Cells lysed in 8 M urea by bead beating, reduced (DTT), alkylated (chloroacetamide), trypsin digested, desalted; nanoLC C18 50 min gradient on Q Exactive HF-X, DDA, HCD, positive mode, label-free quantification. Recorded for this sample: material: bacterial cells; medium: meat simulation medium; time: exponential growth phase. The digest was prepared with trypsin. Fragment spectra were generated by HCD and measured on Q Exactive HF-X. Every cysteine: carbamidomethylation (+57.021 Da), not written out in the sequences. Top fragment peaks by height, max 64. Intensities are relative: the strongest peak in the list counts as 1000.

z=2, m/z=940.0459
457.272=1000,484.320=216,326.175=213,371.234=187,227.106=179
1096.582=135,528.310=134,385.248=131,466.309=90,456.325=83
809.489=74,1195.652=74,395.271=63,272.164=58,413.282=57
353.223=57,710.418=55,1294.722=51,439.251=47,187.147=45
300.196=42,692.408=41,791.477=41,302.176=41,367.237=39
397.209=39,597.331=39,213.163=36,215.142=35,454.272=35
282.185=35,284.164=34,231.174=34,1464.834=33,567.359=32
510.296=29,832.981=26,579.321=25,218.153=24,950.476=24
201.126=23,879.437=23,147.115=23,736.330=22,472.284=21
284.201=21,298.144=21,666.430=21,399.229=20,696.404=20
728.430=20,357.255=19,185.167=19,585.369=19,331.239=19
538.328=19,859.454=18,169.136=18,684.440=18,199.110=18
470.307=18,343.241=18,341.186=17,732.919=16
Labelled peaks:
147.115 y(1)
218.153 y(2)
331.239 y(3)
1096.582 y(9)
1195.652 y(10)
1294.722 y(11)
1464.834 y(13)
732.919 y(13)^2+
832.981 y(15)^2+
215.142 b(2)
302.176 b(3)
472.284 b(5)
585.369 b(6)
684.440 b(7)
201.126 y(2)-NH3
284.164 b(3)-H2O
454.272 b(5)-H2O
567.359 b(6)-H2O
666.430 b(7)-H2O
187.147 a(2)
Suggested sequence: TLSLGLVVPDKFYDLAK, probability 99%
Modified residues: none | Formula: C89H143N19O25 | Precursor error: +14.4 ppm | Intensity explained: 18% | Bonds covered: 10 of 16 | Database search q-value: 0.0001 | Measured neutral mass: 1878.077 Da | Residues whose order the peaks leave open: T1-L2, P9-D14